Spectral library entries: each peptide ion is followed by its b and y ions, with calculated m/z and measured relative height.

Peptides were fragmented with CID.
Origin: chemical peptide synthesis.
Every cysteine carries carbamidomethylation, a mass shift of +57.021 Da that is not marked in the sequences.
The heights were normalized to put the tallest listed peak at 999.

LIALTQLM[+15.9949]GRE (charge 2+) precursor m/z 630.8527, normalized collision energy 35
227.175 200 b2
298.213 360 b3
304.162 40 y2
361.183 410 y3
375.184 10 y6++
411.297 150 b4
425.708 70 y7++
482.250 70 y8++
508.218 579 y4
512.344 120 b5
517.769 220 y9++
557.326 909 b10++
574.311 40 y10++
621.302 360 y5
640.403 110 b6
749.361 430 y6
753.487 210 b7
850.409 999 y7
900.522 290 b8
957.544 40 b9
963.493 330 y8
1034.530 709 y9
1113.645 50 b10

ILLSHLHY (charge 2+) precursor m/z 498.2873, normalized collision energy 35
182.081 40 y1
227.175 370 b2
285.145 20 y4++
319.140 70 y2
328.661 40 y5++
340.259 60 b3
385.203 430 y6++
407.750 440 b7++
427.292 50 b4
432.224 130 y3
441.745 290 y7++
564.350 50 b5
569.283 100 y4
656.315 410 y5
677.434 50 b6
769.399 999 y6
814.493 70 b7
882.483 60 y7

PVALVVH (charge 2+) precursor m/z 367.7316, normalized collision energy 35
156.077 210 y1
197.128 300 b2
255.145 60 y2
268.166 100 b3
269.671 10 y5++
354.214 70 y3
381.250 40 b4
467.298 100 y4
480.318 100 b5
538.335 999 y5
579.386 90 b6
637.403 110 y6